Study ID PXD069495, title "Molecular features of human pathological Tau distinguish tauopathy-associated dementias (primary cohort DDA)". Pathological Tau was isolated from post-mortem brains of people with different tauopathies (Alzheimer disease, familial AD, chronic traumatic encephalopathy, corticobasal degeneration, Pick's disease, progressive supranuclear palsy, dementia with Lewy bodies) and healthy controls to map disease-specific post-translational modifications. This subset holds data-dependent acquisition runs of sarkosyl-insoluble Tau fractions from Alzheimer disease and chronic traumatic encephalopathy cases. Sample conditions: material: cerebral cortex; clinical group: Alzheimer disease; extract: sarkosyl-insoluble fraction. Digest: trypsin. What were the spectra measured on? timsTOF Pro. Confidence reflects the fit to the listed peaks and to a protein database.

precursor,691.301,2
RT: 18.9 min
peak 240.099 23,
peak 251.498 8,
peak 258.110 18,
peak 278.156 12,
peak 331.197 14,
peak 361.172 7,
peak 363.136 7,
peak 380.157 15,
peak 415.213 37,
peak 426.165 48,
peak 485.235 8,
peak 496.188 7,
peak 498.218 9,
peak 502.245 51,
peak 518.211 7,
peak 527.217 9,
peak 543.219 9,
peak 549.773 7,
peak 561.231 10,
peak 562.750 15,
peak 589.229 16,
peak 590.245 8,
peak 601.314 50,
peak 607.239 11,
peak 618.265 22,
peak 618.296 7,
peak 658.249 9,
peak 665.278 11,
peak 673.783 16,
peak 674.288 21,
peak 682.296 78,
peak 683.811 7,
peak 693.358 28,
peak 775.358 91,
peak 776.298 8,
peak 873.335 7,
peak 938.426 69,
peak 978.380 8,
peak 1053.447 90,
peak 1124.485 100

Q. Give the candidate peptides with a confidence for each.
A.
  EQADYC[+71.0371]VSHMK - 99%

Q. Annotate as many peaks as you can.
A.
* 278.156 = y2
* 415.213 = y3
* 502.245 = y4
* 601.314 = y5
* 775.358 = y6
* 938.426 = y7
* 1053.447 = y8
* 1124.485 = y9
* 562.750 = y9++
* 258.110 = b2
* 607.239 = b5
* 618.265 = y10-NH3++
* 240.099 = b2-H2O
* 426.165 = b4-H2O
* 589.229 = b5-H2O
* 682.296 = p-H2O++
* 498.218 = internal-C[+71.0371]VSH

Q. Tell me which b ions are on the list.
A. b2 and b5.